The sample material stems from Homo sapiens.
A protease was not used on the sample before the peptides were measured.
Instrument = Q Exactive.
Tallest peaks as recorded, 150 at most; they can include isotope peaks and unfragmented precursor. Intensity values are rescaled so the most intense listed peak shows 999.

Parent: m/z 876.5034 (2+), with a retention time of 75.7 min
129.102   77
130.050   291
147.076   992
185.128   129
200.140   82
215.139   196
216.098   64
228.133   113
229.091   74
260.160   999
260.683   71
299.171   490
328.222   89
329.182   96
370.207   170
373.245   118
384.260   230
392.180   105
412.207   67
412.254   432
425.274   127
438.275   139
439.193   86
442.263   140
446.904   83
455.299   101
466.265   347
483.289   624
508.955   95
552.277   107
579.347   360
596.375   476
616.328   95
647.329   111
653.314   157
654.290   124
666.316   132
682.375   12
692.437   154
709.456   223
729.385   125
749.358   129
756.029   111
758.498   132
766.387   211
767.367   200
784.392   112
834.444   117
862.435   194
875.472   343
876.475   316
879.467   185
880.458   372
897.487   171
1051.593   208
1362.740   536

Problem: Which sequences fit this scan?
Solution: LANIAILNNNLNTLIQ - very strong

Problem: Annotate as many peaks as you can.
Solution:
- 147.076: y1 +Q
- 260.160: y2 +I
- 373.245: y3 +L
- 185.128: b2 +LA
- 299.171: b3 +N
- 412.254: b4 +I
- 483.289: b5 +A
- 596.375: b6 +I
- 709.456: b7 +L
- 1051.593: b10 +NNN
- 130.050: y1-NH3
- 466.265: b5-NH3
- 579.347: b6-NH3
- 692.437: b7-NH3
- 1362.740: b13-NH3
- 384.260: a4
- 455.299: a5
- 200.140: internal NI-CO
- 215.139: internal TL
- 216.098: internal NT
- 228.133: internal NI
- 229.091: internal NN
- 328.222: internal TLI
- 329.182: internal LNT
- 370.207: internal ANIA
- 442.263: internal LNTL

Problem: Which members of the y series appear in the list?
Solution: y1, y2 and y3.

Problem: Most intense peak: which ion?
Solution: That's y2 at m/z 260.160, in other words the last 2 residues (IQ), charge 1+.

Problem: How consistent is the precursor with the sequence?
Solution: theoretical_mz=876.5043; error=-1.1 ppm.